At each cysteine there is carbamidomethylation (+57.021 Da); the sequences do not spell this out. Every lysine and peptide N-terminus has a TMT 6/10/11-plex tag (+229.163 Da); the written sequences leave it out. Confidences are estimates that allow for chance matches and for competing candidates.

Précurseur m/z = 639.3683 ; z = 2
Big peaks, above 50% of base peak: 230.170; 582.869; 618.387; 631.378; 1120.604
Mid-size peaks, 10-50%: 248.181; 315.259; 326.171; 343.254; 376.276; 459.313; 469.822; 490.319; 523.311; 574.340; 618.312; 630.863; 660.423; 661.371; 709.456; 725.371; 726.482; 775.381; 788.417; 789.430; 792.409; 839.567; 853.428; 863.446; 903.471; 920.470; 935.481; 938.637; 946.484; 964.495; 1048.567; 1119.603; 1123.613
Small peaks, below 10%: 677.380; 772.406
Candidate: LCDGINK (prob. 95%)
Mods: only the fixed ones; Elemental formula: C49[13C]8H98N12[15N]2O16S; Mass error: +0.4 ppm; Explained intensity: 24%; Cleavages seen: 4 of 6; Protein match: Tumor necrosis factor alpha-induced protein 8 (TNFAIP8, O95379); Position in protein: 185-191; Species: Homo sapiens; Residues the ladder does not order: C2-D3, G4-I5
Peaks accounted for: intact tag = 230.17, a1 = 315.26, b1 = 343.25, y1 = 376.28, y2 = 490.32, b3 = 618.31, y4 = 660.42, b5 = 788.42, y6 = 935.48

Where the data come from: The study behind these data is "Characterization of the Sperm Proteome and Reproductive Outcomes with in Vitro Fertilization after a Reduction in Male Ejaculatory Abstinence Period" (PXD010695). Derived from Homo sapiens. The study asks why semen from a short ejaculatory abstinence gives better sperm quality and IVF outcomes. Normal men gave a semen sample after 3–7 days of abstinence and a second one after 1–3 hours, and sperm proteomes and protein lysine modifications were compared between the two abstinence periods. The peptides result from digestion with trypsin. The instrument in this experiment was Orbitrap Fusion; ions were fragmented by HCD.